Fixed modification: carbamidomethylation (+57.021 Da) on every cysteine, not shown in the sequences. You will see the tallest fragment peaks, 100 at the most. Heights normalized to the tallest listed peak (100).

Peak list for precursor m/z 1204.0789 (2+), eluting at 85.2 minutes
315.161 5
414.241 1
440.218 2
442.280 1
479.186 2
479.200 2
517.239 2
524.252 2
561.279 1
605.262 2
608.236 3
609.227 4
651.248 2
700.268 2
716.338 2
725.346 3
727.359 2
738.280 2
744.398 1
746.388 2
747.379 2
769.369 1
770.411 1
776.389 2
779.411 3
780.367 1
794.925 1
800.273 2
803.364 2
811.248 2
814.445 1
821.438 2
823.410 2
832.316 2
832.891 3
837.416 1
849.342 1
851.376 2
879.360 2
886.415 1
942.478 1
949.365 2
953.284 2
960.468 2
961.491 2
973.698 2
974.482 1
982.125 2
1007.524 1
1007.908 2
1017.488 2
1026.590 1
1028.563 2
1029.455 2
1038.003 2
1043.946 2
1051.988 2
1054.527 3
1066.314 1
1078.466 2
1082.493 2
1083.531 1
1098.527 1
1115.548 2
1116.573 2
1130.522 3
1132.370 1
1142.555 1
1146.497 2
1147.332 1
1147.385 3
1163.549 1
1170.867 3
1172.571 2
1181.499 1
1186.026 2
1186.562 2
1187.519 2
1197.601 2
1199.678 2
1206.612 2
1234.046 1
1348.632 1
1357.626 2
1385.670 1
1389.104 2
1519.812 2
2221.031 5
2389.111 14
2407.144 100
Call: VSQVM(ox)NQVNVLSELLEEGDCK
ID confidence: 0.90
Monoisotopic mass: 2406.1407 Da; Precursor mass error: +1.1 ppm; Explained intensity: 45%; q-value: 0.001
Fragment annotation: 479.19 -> y4 | 608.24 -> y5 | 2221.03 -> y19 | 315.16 -> b3 | 414.24 -> b4 | 561.28 -> b5 | 803.36 -> b7 | 1115.55 -> b10 | 1038.00 -> y18-H2O^2+ | 1098.53 -> b10-NH3 | 2407.14 -> parent

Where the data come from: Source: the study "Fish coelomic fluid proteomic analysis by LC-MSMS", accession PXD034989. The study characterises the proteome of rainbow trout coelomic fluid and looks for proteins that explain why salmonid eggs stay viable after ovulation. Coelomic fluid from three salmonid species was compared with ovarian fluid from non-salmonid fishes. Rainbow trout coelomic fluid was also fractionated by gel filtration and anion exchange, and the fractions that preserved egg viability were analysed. The protein sample was treated with trypsin for digestion. Acquisition was done on timsTOF Pro.